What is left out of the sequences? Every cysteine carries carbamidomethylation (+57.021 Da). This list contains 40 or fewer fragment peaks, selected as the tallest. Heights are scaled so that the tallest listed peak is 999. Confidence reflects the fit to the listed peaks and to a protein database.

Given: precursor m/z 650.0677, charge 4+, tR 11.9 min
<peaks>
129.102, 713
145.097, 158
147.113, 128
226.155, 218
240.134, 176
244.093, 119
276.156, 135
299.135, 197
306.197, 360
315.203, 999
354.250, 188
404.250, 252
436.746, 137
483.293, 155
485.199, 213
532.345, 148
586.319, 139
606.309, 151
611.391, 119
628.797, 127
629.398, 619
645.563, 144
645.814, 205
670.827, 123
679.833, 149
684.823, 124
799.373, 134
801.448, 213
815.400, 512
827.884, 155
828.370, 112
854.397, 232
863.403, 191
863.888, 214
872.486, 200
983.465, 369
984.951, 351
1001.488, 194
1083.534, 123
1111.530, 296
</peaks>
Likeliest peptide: [Gln->pyro-Glu]-QKAREEEEQKEGGDGAAGDPKKEK
Estimated probability: 99%
Monoisotopic mass: 2596.2365 Da
Error: +2.0 ppm
Backbone bonds with an ion: 11 of 23
Protein: 28 kDa heat- and acid-stable phosphoprotein (PDAP1, Q13442)
Protein positions: 32-55
Taxon: Homo sapiens
Matched peaks:
m/z 315.203: y_5^2
m/z 129.102: y_1-18
m/z 629.398: y_5
m/z 306.197: y_5-18^2
m/z 404.250: y_3
m/z 854.397: b_7
m/z 226.155: internal-PK
m/z 801.448: y_7
m/z 645.814: precursor-17^4
m/z 872.486: y_8
m/z 354.250: internal-PKK
m/z 240.134: b_2
m/z 483.293: internal-PKKE
m/z 606.309: y_13-18^2
m/z 679.833: y_14^2
m/z 532.345: y_4
m/z 645.563: precursor-18^4
m/z 436.746: y_8^2
m/z 276.156: y_2
m/z 147.113: y_1
m/z 684.823: b_11^2
m/z 670.827: y_14-18^2
m/z 611.391: y_5-18
m/z 244.093: internal-EGG

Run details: The sample was taken from Homo sapiens. The sample: clinical group: histologically normal; time: fetal; material: gut; extract: basic reversed-phase peptide fractionation; method: basic reversed-phase fractionation, LTQ Orbitrap Elite; fraction: 15. Proteolysis: trypsin. The spectra were recorded with HCD fragmentation.